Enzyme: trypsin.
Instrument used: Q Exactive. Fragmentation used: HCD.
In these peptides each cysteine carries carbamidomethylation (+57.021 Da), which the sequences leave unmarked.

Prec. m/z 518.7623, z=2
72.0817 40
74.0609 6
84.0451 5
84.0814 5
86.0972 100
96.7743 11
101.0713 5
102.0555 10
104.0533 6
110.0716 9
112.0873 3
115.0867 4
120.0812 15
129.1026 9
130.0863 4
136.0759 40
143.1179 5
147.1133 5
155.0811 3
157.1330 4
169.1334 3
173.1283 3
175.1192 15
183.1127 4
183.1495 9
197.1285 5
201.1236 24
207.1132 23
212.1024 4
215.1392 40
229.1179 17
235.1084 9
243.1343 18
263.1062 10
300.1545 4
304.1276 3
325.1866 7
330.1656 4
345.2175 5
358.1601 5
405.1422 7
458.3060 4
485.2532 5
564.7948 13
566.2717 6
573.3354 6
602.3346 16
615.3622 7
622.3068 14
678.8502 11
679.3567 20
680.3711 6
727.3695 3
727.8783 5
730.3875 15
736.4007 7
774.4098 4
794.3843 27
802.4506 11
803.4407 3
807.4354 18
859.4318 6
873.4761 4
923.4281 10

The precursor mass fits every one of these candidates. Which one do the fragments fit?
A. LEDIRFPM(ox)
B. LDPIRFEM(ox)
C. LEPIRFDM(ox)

A, which is LEDIRFPM(ox).

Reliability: highly likely, 85%
Other possibilities: LEDIRFP(ox)M, less likely, 15%
Explained peaks, assuming the first:
imm(E-18): 84.0451
imm(L/I): 86.0972
imm(E): 102.0555
imm(M): 104.0533
imm(R-17): 112.0873
imm(F): 120.0812
a2: 215.1392
b2: 243.1343
y2: 263.1062
a3: 330.1656
b3: 358.1601
y4: 566.2717
y5-64: 615.3622
y5: 679.3567
y6-64: 730.3875
b6: 774.4098
y6: 794.3843
y7-64: 859.4318
y7: 923.4281